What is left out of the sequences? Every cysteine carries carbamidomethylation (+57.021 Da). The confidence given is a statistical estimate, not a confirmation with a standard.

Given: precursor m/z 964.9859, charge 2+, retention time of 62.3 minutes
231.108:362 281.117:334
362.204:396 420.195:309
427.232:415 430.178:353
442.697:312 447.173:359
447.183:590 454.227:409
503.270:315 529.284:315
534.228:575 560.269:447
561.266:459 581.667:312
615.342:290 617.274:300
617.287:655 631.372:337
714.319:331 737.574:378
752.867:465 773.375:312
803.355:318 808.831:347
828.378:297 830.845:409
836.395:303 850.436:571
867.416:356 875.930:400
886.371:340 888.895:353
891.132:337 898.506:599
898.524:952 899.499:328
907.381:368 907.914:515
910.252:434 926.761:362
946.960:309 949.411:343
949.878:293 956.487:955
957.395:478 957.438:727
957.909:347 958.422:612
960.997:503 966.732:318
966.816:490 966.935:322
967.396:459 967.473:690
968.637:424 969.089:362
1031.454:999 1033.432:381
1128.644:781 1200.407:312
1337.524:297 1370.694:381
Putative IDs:
#1 MVSELGGEEVGPLELEIK | high
Chemical formula: C84H141N19O30S
Calculated mass: 1927.9812 Da
Mass error: -12.4 ppm
Residues whose order the peaks leave open: M1-E4, G7-E8, E9-V10, G11-L13, E14-K18
Fragment annotation: 631.372: y5; 898.524: y8; 447.183: b4; 560.269: b5; 617.287: b6; 803.355: b8; 1031.454: b10; 956.487: precursor-NH3^2

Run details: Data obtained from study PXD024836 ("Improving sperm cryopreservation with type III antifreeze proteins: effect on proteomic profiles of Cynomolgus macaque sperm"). Experimental condition: organism: Macaca fascicularis; material: sperm. Digestion of the proteins employed trypsin. The data come from timsTOF Pro.